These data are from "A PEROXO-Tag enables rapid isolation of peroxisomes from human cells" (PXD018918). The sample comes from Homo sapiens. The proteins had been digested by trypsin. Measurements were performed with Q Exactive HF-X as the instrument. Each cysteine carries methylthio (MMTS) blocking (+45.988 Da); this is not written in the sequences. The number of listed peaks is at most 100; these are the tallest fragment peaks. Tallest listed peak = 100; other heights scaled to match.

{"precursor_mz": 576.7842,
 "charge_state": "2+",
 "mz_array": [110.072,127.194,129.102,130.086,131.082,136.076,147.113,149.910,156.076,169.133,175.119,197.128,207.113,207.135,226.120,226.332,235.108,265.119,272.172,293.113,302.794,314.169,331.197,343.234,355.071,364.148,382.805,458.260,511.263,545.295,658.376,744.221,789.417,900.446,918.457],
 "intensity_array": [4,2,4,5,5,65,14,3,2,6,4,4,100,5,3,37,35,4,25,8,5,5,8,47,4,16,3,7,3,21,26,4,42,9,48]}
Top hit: AYEMLSDPVK - 99%
Mods: none
Molecular formula: C51H81N11O17S
Precursor mass error: +0.5 ppm
Matched intensity: 79%
Bond coverage: 7 of 9
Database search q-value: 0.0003
Protein: DnaJ homolog subfamily C member 2 (DNAJC2, Q99543)
Position in protein: 144-153
Neutral mass: 1151.554 Da
Order not fixed by the main ion series: A1-Y2, P8-V9
Explained peaks: [(147.113, "y1 +K"), (343.234, "y3 +PV"), (458.260, "y4 +D"), (545.295, "y5 +S"), (658.376, "y6 +L"), (789.417, "y7 +M"), (918.457, "y8 +E"), (235.108, "b2 +AY"), (364.148, "b3 +E"), (129.102, "y1-H2O"), (130.086, "y1-NH3"), (900.446, "y8-H2O"), (207.113, "a2"), (169.133, "int(PV-CO)"), (197.128, "int(PV)"), (265.119, "int(YE-CO)"), (293.113, "int(YE)"), (136.076, "Imm-Y")]